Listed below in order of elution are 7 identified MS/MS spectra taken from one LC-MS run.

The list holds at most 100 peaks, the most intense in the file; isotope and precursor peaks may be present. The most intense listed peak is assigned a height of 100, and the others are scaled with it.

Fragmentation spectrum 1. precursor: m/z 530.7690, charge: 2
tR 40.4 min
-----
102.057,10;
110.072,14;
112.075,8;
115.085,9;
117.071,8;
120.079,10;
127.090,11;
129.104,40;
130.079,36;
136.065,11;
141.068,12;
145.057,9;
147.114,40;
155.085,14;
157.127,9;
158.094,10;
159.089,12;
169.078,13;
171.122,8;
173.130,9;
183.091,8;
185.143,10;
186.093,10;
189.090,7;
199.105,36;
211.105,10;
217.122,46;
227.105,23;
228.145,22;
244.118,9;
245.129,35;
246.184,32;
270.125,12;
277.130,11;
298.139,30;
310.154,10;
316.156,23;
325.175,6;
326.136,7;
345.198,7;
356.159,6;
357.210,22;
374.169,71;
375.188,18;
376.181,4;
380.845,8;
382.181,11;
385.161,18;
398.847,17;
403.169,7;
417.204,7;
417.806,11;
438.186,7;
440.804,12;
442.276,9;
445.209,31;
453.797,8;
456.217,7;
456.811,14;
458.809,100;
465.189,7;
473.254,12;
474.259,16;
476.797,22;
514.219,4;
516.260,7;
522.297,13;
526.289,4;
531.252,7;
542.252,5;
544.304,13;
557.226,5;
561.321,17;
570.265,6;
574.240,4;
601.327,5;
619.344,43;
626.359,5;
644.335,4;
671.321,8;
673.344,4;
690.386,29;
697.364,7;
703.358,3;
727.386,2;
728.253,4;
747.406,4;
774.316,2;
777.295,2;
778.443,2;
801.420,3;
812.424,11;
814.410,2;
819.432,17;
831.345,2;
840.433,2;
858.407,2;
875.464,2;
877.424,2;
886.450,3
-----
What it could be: {"SGPEAPFEVK": "90%"}
Explained peaks: 147.11 is y1; 246.18 is y2; 522.30 is y4; 619.34 is y5; 690.39 is y6; 819.43 is y7; 129.10 is y1-H2O; 801.42 is y7-H2O; 102.06 is E immonium

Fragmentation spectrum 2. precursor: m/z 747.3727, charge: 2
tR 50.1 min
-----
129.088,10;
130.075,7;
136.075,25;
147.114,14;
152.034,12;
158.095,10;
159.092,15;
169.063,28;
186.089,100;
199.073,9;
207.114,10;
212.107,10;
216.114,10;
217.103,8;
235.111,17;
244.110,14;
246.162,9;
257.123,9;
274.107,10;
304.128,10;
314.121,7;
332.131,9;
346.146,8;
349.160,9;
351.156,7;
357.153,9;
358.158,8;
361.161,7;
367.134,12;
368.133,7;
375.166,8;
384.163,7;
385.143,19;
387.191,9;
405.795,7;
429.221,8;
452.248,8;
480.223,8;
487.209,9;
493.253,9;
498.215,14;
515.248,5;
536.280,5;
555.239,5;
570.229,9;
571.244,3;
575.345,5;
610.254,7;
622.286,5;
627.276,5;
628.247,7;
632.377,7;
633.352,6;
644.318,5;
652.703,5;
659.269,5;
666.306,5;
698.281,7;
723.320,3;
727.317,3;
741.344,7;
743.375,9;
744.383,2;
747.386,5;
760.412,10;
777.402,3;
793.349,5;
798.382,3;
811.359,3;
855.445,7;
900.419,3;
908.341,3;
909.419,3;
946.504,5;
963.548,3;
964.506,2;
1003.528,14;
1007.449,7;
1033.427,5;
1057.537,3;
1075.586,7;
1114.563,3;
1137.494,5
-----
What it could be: {"GQYAAGWQGSELVK": "90%"}
Explained peaks: 147.11 is y1; 575.35 is y5; 946.50 is y8; 1003.53 is y9; 186.09 is b2; 1057.54 is y10-NH3; 169.06 is b2-NH3; 158.10 is a2; 274.11 is internal GSE; 387.19 is internal GSEL; 136.08 is Y immonium; 159.09 is W immonium

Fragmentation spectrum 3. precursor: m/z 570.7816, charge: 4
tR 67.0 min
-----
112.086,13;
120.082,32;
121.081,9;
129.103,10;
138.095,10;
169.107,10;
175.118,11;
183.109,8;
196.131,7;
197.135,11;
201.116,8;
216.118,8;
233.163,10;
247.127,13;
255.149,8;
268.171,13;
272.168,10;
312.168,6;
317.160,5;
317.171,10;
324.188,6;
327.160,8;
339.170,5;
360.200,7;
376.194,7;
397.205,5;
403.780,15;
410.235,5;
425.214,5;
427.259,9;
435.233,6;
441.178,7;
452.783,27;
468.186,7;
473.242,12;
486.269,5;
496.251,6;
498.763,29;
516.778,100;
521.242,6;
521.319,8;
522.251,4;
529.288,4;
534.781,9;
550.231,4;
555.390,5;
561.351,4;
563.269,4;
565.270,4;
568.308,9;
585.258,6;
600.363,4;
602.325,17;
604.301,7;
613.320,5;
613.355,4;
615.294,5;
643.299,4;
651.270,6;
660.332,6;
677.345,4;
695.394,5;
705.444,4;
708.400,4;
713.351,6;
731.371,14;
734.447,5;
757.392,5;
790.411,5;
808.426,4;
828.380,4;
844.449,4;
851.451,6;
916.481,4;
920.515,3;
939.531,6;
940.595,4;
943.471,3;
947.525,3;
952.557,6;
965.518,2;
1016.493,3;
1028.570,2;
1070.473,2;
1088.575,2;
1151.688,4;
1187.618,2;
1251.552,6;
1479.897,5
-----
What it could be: {"FLDAIDGRPMSIASENQYPR": "90%"}
Explained peaks: 175.12 is y1; 272.17 is y2; 435.23 is y3; 677.35 is y5; 339.17 is y5^2; 376.19 is b3; 255.15 is y2-NH3; 233.16 is a2; 112.09 is R-NH3 immonium; 120.08 is F immonium

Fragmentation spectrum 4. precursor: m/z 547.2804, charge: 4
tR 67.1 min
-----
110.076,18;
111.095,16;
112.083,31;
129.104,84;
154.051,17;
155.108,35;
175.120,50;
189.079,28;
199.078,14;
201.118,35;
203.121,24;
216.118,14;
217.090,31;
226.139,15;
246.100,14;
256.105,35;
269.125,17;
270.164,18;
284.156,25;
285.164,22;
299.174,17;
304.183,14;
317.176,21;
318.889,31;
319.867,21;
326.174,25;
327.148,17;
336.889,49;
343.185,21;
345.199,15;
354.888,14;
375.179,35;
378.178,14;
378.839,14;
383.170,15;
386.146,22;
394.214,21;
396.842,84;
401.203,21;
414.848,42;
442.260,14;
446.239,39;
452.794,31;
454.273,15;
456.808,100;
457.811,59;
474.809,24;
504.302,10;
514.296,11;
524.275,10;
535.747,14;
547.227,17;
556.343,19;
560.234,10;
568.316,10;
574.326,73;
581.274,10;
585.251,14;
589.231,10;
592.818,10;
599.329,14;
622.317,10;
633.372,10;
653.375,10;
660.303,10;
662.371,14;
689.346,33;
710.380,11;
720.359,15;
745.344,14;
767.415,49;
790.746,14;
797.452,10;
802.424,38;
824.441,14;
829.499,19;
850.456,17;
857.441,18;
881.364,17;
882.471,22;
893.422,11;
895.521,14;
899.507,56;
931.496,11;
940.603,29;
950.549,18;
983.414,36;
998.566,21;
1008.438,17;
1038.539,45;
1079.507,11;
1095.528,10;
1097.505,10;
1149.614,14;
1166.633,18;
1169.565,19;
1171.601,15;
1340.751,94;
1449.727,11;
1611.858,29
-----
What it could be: {"AGSEVMGVDWRVPLDKAAER": "90%"}
Explained peaks: 175.12 is y1; 446.24 is y4; 574.33 is y5; 689.35 is y6; 899.51 is y8; 998.57 is y9; 1340.75 is y11; 1611.86 is y14; 882.47 is y8-NH3; 662.37 is y11-NH3^2

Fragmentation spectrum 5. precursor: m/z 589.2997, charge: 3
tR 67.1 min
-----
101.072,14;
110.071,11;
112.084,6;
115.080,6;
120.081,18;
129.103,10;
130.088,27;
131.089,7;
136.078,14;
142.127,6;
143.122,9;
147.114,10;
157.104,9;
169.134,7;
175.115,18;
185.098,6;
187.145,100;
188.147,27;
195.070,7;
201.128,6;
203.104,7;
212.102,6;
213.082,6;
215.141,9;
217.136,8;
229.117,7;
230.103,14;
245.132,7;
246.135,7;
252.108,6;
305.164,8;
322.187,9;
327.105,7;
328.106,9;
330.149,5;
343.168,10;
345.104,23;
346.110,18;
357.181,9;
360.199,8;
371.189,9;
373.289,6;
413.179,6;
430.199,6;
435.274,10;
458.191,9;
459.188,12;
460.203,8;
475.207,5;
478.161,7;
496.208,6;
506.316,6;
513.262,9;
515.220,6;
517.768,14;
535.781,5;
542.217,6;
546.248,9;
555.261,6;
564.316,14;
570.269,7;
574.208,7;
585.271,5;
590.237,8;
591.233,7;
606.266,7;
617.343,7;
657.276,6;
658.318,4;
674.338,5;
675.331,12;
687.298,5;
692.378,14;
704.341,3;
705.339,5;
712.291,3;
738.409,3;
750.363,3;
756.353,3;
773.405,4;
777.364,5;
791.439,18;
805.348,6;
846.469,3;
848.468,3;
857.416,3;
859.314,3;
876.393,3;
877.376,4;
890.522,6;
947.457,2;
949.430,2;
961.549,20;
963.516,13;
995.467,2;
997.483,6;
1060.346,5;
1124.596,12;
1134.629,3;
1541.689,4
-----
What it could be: {"TTTSNHYAVVQELFR": "99%"}
Explained peaks: 322.19 is y2; 435.27 is y3; 564.32 is y4; 692.38 is y5; 791.44 is y6; 890.52 is y7; 961.55 is y8; 1124.60 is y9; 203.10 is b2; 805.35 is b7; 876.39 is b8; 305.16 is y2-NH3; 773.41 is y13-H2O^2; 357.18 is internal VQE; 101.07 is Q immonium; 110.07 is H immonium; 120.08 is F immonium; 136.08 is Y immonium

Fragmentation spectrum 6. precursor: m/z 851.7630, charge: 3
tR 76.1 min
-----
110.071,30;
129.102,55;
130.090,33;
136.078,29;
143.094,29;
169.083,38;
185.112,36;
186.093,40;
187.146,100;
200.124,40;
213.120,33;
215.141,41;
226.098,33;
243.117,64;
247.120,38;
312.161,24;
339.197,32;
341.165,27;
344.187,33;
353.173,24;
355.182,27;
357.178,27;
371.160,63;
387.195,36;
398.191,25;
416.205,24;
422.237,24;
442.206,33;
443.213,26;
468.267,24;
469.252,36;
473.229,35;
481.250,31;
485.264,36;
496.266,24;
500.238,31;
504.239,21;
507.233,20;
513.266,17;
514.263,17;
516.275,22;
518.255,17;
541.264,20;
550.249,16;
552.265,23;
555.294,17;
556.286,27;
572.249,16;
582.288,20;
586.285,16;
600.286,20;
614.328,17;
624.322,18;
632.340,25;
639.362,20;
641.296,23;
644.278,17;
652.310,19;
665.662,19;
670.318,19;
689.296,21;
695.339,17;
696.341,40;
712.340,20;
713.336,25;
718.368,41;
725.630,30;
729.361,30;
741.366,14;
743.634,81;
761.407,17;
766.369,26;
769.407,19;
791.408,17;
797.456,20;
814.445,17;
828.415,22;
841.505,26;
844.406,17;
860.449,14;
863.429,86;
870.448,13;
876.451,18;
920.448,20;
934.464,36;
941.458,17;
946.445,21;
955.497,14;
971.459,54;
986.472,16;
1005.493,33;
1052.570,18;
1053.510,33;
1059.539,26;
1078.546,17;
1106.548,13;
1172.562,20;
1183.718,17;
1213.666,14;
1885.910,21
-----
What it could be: {"TLEEQGALEYTTIVAAPASDAAGFK": "90%"}
Explained peaks: 422.24 is y4; 695.34 is y7; 766.37 is y8; 863.43 is y9; 934.46 is y10; 1005.49 is y11; 215.14 is b2; 344.19 is b3; 473.23 is b4; 971.46 is b9; 129.10 is y1-H2O; 187.15 is a2; 136.08 is Y immonium

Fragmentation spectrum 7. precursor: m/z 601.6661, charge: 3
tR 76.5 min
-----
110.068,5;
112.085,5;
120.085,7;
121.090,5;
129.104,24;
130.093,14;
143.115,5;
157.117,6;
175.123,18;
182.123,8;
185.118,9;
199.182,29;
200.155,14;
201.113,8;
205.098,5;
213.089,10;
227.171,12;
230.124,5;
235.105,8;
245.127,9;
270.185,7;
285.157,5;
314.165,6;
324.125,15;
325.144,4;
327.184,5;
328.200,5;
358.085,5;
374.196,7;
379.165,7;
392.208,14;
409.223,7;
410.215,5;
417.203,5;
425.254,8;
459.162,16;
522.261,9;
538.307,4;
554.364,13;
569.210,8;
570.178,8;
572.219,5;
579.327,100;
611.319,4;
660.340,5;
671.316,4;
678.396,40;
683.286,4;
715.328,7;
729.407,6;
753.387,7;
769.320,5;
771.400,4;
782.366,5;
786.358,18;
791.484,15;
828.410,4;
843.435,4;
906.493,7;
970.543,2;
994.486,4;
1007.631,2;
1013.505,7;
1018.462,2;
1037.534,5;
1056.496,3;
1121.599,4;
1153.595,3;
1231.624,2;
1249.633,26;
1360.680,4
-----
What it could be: {"LIAKQPDMDLVGIFSR": "99%"}
Explained peaks: 409.22 is y3; 579.33 is y5; 678.40 is y6; 791.48 is y7; 906.49 is y8; 1037.53 is y9; 1249.63 is y11; 753.39 is y13^2; 554.36 is b5; 245.13 is y2-NH3; 1231.62 is y11-H2O; 1360.68 is y12-NH3; 994.49 is b9-H2O; 199.18 is a2; 270.19 is internal LVG; 328.20 is internal AKQ; 425.25 is internal AKQP

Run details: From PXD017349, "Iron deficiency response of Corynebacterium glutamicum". Biological source: Corynebacterium glutamicum ATCC 13032. The study examines how the soil bacterium Corynebacterium glutamicum adjusts its proteome to iron limitation during growth in glucose minimal medium. Wild-type cells were grown with regular (36 µM) or low (1 µM) iron in biological triplicates, with technical replicates, and harvested in late exponential phase. They were analysed by shotgun nanoLC-MS/MS and SWATH-MS quantification. Sample conditions: strain: ATCC 13032; genotype: wild type; material: cells; medium: glucose minimal medium; time: late exponential phase; treatment: regular iron; dose: 36 µM iron. Enzyme used for proteolysis: trypsin. The instrument was TripleTOF 6600.